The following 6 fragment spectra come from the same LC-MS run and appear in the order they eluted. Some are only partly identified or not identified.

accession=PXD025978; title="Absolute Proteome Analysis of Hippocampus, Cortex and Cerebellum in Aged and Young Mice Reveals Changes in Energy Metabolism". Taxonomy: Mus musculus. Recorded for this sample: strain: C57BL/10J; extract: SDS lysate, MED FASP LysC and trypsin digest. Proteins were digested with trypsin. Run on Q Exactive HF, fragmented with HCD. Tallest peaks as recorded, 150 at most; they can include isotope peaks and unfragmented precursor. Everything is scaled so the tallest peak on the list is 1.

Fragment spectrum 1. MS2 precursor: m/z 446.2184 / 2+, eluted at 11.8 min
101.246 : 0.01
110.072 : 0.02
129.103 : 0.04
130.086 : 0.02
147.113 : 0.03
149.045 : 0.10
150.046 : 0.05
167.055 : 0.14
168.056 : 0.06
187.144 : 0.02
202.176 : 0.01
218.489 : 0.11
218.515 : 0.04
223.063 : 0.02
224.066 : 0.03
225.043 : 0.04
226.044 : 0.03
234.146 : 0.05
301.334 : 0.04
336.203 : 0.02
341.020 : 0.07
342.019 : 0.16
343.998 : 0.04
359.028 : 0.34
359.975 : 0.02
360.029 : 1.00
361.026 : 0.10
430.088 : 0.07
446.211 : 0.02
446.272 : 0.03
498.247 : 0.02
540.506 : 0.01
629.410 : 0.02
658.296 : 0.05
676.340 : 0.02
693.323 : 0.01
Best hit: no reliable match

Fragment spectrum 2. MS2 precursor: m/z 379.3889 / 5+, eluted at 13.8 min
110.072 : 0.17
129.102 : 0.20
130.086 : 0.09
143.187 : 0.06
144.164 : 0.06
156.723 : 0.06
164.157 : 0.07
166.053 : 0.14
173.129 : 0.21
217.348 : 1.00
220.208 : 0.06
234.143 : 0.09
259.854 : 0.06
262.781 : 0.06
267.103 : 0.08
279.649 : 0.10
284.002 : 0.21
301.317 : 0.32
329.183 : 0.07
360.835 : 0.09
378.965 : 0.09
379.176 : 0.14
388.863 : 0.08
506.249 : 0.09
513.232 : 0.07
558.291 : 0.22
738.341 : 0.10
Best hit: not identified

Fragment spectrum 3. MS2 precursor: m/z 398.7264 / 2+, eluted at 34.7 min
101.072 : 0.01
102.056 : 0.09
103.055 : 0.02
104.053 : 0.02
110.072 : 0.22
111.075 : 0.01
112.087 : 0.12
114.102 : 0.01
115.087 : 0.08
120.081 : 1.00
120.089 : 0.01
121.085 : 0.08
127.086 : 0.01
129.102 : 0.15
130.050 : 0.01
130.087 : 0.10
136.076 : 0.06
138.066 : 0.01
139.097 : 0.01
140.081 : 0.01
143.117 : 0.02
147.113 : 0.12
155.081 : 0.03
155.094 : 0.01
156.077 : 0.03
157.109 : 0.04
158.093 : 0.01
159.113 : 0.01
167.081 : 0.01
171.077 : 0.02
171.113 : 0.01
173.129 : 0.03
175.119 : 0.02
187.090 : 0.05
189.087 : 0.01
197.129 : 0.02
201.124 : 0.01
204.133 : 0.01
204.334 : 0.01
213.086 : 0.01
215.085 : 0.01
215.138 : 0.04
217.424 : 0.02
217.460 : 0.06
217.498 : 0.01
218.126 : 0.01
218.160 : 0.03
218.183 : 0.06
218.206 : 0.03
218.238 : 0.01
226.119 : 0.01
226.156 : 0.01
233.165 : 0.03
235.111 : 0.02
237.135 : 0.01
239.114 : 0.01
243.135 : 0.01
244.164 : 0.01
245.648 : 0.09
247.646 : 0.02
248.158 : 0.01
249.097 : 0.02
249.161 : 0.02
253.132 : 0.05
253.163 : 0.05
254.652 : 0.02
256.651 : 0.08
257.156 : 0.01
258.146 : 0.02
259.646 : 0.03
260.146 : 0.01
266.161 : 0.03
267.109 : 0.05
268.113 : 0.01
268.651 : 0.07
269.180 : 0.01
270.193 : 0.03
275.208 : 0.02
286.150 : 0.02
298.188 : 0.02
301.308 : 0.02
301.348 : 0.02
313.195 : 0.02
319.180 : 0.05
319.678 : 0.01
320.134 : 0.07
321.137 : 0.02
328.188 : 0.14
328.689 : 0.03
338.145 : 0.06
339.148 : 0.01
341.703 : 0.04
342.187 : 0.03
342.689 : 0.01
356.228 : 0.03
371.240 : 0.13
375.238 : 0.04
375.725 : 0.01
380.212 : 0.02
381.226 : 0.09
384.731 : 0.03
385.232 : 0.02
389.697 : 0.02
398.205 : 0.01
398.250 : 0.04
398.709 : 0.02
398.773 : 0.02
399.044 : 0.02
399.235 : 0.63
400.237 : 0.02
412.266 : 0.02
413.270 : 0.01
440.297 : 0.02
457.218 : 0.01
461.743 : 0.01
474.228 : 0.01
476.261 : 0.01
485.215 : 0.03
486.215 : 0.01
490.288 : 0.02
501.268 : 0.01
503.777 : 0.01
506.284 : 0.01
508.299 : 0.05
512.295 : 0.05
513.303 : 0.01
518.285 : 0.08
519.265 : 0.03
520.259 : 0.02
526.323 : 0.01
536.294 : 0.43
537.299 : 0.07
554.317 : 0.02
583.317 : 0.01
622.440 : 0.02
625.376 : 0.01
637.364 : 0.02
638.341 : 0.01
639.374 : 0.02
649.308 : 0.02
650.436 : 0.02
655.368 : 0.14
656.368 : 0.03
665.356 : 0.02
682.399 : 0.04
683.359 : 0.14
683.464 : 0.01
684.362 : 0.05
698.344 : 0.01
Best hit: ERLHGGK
Chance of being right: 0.40
Ion assignments:
102.056,a1
110.072,imm. H
111.075,imm. H iso1
112.087,imm. R-NH3
129.102,y1-H2O
130.087,y1-NH3
147.113,y1
204.133,y2
259.646,b4-H2O^2
260.146,b4-H2O^2 iso1
268.651,b4^2
286.150,b2
371.240,a3
381.226,b3-H2O
508.299,a4
518.285,b4-H2O
519.265,b4-NH3
536.294,b4
537.299,b4 iso1

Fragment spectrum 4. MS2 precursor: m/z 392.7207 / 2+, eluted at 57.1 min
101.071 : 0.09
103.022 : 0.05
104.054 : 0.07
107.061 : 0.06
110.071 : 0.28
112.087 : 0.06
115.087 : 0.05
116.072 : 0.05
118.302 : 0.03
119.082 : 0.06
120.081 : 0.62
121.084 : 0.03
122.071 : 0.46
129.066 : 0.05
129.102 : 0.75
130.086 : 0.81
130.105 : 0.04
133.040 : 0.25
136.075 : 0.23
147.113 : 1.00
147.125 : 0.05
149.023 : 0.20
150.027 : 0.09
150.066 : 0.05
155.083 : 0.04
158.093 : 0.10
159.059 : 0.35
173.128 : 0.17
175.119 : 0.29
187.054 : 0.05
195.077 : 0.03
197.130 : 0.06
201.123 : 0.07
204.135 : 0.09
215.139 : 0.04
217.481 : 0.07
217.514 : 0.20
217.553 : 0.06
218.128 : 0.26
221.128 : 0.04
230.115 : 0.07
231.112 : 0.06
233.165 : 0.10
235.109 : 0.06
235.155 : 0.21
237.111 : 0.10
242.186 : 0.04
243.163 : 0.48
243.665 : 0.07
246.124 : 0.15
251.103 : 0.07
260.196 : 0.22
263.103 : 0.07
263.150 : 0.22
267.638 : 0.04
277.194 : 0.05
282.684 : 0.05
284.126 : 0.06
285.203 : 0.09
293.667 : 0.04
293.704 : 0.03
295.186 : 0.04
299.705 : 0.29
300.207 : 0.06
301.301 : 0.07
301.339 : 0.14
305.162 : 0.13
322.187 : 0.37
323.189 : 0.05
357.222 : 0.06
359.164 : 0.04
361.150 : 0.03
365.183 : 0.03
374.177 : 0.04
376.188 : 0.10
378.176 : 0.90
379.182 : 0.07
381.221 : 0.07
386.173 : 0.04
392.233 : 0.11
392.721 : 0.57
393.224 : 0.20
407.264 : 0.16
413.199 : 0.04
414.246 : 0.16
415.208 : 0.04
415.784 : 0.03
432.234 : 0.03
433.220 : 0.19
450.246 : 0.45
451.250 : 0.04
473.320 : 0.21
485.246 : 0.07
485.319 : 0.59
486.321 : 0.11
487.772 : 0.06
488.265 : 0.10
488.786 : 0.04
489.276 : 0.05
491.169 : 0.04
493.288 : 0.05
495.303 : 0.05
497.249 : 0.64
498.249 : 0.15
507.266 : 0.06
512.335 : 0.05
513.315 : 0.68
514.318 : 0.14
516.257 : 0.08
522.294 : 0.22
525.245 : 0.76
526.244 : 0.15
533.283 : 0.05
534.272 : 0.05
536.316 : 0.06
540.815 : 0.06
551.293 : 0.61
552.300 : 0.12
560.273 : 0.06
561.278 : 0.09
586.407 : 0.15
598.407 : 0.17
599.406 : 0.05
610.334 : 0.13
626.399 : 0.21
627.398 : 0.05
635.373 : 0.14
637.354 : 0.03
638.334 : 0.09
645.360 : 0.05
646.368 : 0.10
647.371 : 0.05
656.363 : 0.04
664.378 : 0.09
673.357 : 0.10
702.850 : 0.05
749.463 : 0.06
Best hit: unknown

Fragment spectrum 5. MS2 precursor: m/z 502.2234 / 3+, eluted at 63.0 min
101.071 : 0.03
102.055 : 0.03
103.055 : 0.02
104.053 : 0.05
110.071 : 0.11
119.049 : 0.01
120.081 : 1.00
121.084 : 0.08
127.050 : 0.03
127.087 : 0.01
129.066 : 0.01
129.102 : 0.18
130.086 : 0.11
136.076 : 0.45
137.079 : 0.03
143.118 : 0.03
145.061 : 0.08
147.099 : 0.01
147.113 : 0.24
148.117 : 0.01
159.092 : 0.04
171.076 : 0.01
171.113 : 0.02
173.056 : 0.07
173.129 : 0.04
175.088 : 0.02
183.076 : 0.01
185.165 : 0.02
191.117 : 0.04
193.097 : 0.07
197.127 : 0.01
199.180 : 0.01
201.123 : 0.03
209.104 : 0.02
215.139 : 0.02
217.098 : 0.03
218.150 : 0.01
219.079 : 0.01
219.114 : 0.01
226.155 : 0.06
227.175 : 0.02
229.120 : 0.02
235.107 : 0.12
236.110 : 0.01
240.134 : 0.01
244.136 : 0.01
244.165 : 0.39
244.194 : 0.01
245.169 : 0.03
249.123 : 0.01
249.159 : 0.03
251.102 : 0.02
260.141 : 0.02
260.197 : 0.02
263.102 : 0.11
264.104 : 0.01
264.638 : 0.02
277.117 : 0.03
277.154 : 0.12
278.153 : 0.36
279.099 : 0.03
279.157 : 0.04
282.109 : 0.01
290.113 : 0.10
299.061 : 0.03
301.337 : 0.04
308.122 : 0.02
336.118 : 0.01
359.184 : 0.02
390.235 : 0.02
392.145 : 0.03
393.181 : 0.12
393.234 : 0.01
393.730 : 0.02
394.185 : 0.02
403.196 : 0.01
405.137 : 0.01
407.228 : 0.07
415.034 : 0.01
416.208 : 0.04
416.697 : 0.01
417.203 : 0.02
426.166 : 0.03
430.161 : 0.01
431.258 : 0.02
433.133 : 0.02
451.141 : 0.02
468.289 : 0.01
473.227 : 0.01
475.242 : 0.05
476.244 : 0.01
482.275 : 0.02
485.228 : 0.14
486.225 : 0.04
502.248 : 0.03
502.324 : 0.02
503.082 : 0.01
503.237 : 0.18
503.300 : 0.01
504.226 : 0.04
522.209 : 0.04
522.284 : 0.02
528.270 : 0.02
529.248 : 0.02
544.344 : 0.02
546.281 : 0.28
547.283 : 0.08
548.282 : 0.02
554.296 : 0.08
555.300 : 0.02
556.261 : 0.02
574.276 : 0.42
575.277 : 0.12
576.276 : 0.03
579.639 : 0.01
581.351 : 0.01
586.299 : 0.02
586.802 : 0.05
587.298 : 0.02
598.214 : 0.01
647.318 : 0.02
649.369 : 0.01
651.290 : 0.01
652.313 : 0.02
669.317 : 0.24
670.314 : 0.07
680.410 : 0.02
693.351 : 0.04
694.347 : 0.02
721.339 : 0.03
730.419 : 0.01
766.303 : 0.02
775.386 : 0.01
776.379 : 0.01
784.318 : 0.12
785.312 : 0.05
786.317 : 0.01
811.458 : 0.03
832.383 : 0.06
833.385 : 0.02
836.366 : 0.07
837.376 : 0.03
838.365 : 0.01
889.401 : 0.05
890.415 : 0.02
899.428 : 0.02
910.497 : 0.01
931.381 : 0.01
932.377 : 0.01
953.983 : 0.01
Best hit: none found

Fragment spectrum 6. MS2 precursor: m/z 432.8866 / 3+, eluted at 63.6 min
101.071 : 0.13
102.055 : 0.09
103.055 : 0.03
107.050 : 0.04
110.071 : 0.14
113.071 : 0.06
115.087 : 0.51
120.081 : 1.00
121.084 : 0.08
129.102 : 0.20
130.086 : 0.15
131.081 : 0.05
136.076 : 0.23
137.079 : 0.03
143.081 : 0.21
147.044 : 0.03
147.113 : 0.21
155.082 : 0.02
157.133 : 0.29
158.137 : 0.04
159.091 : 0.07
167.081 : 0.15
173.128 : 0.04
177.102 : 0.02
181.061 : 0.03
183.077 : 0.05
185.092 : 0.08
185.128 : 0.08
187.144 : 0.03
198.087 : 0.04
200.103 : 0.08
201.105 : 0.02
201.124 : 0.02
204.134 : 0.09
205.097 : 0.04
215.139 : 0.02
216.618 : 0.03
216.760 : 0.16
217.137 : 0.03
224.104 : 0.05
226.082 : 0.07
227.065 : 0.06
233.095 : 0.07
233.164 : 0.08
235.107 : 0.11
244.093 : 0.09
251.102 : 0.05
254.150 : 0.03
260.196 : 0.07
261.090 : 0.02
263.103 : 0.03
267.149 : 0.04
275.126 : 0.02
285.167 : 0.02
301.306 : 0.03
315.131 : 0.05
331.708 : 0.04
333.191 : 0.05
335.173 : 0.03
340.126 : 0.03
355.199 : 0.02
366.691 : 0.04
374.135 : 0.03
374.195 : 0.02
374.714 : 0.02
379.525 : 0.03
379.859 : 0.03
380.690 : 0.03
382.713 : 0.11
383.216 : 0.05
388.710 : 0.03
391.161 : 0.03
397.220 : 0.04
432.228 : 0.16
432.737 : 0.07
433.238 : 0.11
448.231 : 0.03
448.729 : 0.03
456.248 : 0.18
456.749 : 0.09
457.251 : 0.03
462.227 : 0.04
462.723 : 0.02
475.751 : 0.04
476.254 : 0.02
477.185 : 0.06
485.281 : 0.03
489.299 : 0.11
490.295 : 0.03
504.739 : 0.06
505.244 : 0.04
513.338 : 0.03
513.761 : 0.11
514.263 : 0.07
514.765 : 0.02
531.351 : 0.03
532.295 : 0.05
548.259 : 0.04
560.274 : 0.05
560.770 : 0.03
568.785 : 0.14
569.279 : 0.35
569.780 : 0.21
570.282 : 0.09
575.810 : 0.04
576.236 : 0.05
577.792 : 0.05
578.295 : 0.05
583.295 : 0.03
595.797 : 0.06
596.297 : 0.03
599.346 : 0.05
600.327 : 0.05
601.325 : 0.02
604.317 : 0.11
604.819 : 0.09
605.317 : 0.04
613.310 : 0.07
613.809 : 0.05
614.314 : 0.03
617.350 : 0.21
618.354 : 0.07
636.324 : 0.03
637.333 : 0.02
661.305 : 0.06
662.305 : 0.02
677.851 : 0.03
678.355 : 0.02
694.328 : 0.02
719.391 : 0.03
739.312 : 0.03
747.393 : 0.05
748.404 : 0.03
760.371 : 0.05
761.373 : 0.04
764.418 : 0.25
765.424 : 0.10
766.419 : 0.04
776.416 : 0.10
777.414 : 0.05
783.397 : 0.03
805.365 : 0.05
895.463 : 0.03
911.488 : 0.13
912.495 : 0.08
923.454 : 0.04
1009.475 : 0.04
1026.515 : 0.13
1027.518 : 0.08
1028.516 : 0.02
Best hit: AAQRRHEDWK
Chance of being right: 0.55
Ion assignments:
101.071,imm. Q
102.055,imm. E
110.071,imm. H
115.087,a2
129.102,y1-H2O
130.086,y1-NH3
143.081,b2
147.113,y1
159.091,imm. W
333.191,y2
513.761,y7^2
514.263,y7^2 iso1
514.765,y7^2 iso2
568.785,y8-H2O^2
569.279,y8-NH3^2
569.780,y8-NH3^2 iso1
570.282,y8-NH3^2 iso2
577.792,y8^2
578.295,y8^2 iso1
613.310,y9^2
613.809,y9^2 iso1
614.314,y9^2 iso2
1009.475,y7-NH3
1026.515,y7
1027.518,y7 iso1
1028.516,y7 iso2